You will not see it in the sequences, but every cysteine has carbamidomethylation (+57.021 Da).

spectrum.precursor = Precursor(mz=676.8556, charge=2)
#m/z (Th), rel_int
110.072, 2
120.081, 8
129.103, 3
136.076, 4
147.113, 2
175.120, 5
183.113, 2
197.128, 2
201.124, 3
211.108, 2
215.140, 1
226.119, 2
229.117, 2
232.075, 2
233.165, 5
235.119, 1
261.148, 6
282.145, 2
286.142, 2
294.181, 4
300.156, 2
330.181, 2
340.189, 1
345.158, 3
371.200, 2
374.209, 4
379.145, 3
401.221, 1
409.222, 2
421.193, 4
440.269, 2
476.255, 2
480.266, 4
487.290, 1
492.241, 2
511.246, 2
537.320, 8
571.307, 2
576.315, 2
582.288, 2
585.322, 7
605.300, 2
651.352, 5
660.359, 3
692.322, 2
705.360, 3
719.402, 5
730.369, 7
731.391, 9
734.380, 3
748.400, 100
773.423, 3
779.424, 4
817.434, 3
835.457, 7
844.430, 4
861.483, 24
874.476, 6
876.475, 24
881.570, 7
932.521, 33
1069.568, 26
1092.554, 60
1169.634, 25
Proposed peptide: IFCALPLESFR
Confidence: 99%
PTMs: only the fixed ones | Precursor error: +0.6 ppm | Explained intensity: 53% | Backbone bonds with an ion: 7 of 10 | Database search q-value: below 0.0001 | Precursor neutral mass: 1351.697 Da | Order not fixed by the main ion series: I1-F2, L7-E8, S9-F10
Fragment annotation:
748.400 → y6
1092.554 → y9
932.521 → y8
861.483 → y7
120.081 → imm(F)
233.165 → a2
175.120 → y1
651.352 → y5
421.193 → b3
345.158 → internal CAL
379.145 → internal FCA
409.222 → y3
232.075 → internal CA
340.189 → internal PLE

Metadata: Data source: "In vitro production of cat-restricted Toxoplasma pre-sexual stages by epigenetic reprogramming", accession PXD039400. The study covers Homo sapiens and Toxoplasma gondii RH. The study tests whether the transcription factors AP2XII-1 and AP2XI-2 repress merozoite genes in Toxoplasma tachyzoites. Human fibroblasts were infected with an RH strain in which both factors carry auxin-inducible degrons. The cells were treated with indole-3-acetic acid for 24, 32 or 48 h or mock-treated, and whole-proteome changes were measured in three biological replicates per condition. Sample details: strain: RH AP2XII-1 mAID / AP2XI-2 mAID; material: infected human foreskin fibroblast cells; genotype: AP2XII-1 and AP2XI-2 conditional double knockdown (auxin-inducible degron); treatment: indole-3-acetic acid (AP2 depletion); time: 48 h; medium: DMEM with 10% fetal bovine serum. Protease used: trypsin. Measurements were performed with Q Exactive HF as the instrument.